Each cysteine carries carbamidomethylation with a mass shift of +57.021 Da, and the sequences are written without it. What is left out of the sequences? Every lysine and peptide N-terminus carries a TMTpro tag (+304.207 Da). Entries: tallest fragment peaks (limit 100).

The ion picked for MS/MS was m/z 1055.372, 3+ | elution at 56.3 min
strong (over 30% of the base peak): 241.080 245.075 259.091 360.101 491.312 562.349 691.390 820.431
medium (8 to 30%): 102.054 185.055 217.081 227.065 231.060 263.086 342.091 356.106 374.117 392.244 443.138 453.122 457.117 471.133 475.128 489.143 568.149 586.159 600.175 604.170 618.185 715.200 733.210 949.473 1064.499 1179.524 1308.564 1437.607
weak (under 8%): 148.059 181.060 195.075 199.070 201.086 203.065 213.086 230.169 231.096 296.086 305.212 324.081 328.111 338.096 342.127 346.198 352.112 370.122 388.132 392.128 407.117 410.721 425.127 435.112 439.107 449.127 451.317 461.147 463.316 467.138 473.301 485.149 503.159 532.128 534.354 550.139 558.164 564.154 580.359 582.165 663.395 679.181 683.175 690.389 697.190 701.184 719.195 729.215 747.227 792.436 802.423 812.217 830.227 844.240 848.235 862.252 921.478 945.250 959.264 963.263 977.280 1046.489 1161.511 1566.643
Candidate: SVAEEEDDEEEDEDDEDEDDEEED (99%)
Modifications: only the fixed ones; Formula: C115[13C]7H175N25[15N]2O71; Monoisotopic mass: 3163.1089 Da; Measured neutral mass: 3163.094 Da; Residues the ladder does not order: D12-E21, E23-D24
Assigned peaks:
y2-H2O: 245.075
b4: 691.390
b3: 562.349
b5: 820.431
internal-EE-H2O: 241.080
internal-EDD: 360.101
b2: 491.312
internal-EE: 259.091
b6: 949.473
internal-EDD-H2O: 342.091
imm E: 102.054
b7: 1064.499
b8: 1179.524
internal-EEDD: 489.143
b1: 392.244
y3-H2O: 374.117
b9: 1308.564
internal-DEDD: 475.128
internal-DD: 231.060
b10: 1437.607
y6-H2O: 733.210
y5-H2O: 618.185
y2: 263.086
y4-H2O: 503.159
internal-EE-CO: 231.096
a5: 792.436
internal-EEE-H2O: 370.122
whole tag: 305.212
a4: 663.395
b2-H2O: 473.301
internal-EEE: 388.132
a2: 463.316
a6: 921.478
b11: 1566.643
internal-DD-CO: 203.065
b8-H2O: 1161.511
internal-AE: 201.086
b5-H2O: 802.423
a3: 534.354
b7-H2O: 1046.489
y7-H2O: 862.252
y8-H2O: 977.280
y3: 392.128

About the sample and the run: Conditions of this sample: fraction: 1. The protease here was trypsin. The fragmentation method was HCD.